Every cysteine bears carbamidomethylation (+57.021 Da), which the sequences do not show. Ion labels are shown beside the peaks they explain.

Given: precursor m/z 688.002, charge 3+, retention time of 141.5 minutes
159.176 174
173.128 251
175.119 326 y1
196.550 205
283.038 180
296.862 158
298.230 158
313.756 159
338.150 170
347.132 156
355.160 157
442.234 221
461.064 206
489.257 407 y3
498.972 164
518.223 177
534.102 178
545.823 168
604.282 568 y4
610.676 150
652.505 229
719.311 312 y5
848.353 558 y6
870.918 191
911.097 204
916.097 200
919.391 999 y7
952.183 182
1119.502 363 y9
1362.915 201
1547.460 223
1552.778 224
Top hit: LNGPLYDAVSIAEDDQWR
P(correct): 90%
Modified residues: none; Molecular formula: C91H136N24O31; Matched intensity: 43%; Source protein: Cytochrome P450 3A (LOC115579252, A0A671TVE8); Residues the ladder does not order: L1-V9, S10-I11, Q16-W17

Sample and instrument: The specimen is from Sparus aurata. Proteolysis: trypsin. Acquisition was done on Q Exactive.